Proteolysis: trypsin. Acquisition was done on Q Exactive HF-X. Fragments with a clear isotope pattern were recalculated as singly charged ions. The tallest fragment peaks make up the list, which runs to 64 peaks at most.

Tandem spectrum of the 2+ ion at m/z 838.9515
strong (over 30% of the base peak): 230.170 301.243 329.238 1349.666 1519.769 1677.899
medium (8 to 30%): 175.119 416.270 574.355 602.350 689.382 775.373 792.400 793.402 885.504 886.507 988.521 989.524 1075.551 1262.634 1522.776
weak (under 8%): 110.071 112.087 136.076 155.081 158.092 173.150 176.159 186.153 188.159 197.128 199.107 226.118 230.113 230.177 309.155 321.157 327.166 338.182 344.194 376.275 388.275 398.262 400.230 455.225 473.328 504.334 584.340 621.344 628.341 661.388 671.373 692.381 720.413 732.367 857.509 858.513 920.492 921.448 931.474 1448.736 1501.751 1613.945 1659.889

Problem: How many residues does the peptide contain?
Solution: Peptide length = 13 residues.

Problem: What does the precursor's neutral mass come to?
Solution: 1675.888 Da = 2 × (m/z − 1.00728).

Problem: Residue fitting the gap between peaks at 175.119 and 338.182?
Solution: gap=163.063; residue=tyrosine (Y); residue mass=163.063

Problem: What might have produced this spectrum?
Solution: (tmt)-VSWSPVPGATQYR
Posterior probability: 99%

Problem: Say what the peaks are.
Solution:
imm R-17: 112.087
imm Y: 136.076
y1-17: 158.092
y1: 175.119
internal PGA: 226.118
internal GAT: 230.113
intact tag: 230.170
a1: 301.243
y2-17: 321.157
internal PGAT: 327.166
b1: 329.238
y2: 338.182
a2: 388.275
b2-18: 398.262
b2: 416.270
internal PGATQ: 455.225
a3: 574.355
b3-18: 584.340
b3: 602.350
a4: 661.388
b4-18: 671.373
b4: 689.382
y7-17: 775.373
y7: 792.400
a6: 857.509
b6: 885.504
y9: 988.521
y10: 1075.551

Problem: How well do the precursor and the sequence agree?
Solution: Compared with the calculated m/z (838.9515), the error amounts to 0.0 ppm.

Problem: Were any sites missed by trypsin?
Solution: Count: 0.